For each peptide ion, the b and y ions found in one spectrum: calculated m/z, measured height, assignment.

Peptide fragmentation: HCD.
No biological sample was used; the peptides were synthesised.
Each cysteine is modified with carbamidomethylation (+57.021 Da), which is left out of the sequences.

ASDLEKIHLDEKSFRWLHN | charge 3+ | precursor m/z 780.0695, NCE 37
274.10  999 (b3)
270.12  719 (y2)
791.40  549 (y12++)
959.48  450 (y7)
1331.65  370 (y10)
757.41  320 (b7)
133.06  280 (y1)
847.94  280 (y13++)
725.38  240 (y5)
1087.58  220 (y8)
1444.73  210 (y11)
1216.62  200 (y9)
387.19  190 (b4)
159.08  160 (b2)
1035.04  160 (b17++)
894.47  140 (b8)
976.51  140 (y15++)
872.45  130 (y6)
516.23  120 (b5)
608.81  120 (y9++)
911.99  120 (y14++)
722.87  110 (y11++)
1122.58  110 (b10)
666.33  100 (y10++)
1090.57  80 (y17++)

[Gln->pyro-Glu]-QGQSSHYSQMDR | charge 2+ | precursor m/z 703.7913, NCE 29
799.34  999 (y6)
636.28  889 (y5)
175.12  699 (y1)
936.40  629 (y7)
608.24  609 (b6)
297.12  509 (b3)
468.70  440 (y7++)
771.31  310 (b7)
1232.46  250 (b11)
555.74  180 (y9++)
421.19  160 (y3)
858.34  160 (b8)
384.15  150 (b4)
512.22  150 (y8++)
549.24  150 (y4)
986.40  120 (b9)
290.15  110 (y2)
1110.46  110 (y9)
1117.44  110 (b10)

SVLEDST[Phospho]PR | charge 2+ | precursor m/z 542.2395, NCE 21
897.37  999 (y7)
449.19  879 (y7++)
784.29  529 (y6)
187.11  509 (b2)
655.24  410 (y5)
300.19  250 (b3)
272.17  200 (y2)
540.22  110 (y4)
429.23  80 (b4)
544.26  40 (b5)
453.19  20 (y3)
498.72  20 (y8++)

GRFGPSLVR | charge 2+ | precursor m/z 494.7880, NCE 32
175.12  999 (y1)
775.45  859 (y7)
628.38  729 (y6)
715.39  639 (b7)
814.46  390 (b8)
571.36  370 (y5)
602.30  290 (b6)
214.13  250 (b2)
286.18  130 (y5++)
274.19  70 (y2)
388.23  70 (y7++)
466.28  60 (y8++)
358.20  50 (b7++)
474.30  50 (y4)
361.20  40 (b3)
387.27  40 (y3)
418.22  40 (b4)
301.66  20 (b6++)
314.69  20 (y6++)
407.73  20 (b8++)

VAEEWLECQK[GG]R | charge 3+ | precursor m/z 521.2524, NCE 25
731.84  999 (y10++)
696.32  879 (y9++)
834.39  480 (y5)
171.11  460 (b2)
705.35  450 (y4)
567.28  280 (y7++)
429.20  240 (b4)
947.47  240 (y6)
631.80  220 (y8++)
175.12  170 (y1)
545.32  170 (y3)
474.24  160 (y6++)
353.18  110 (y4++)
417.26  110 (y2)
615.28  90 (b5)
1133.55  90 (y7)
300.16  70 (b3)
417.70  60 (y5++)